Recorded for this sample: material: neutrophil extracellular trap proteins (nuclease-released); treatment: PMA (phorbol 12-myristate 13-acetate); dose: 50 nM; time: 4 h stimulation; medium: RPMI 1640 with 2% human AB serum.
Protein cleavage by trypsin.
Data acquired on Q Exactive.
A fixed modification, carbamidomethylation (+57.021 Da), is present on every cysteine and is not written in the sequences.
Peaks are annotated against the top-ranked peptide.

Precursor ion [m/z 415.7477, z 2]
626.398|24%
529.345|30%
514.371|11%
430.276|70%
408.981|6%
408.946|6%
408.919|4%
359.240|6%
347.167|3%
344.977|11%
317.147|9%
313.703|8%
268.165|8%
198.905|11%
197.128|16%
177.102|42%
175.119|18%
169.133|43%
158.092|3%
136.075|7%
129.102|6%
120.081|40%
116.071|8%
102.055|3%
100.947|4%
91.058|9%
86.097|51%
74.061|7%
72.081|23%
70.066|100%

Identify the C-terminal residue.
That is arginine (R).

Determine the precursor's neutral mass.
Using (m/z − 1.00728) × 2, the mass is 829.481 Da.

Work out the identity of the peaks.
70.07 imm(P), 430.28 y4, 86.10 imm(L/I), 169.13 PV-CO internal, 177.10 a2, 120.08 imm(F), 529.35 y5, 626.40 y6, 72.08 imm(V), 175.12 y1, 197.13 PV internal, 268.17 PVA internal, 313.70 y6++, 359.24 y3, 158.09 y1-NH3

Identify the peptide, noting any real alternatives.
GFPVALAR - 99%

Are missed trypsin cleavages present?
Zero.

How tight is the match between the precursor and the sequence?
From the calculated m/z, 415.7478, an error of -0.2 ppm follows.

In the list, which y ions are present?
y1, y3, y4, y5 and y6.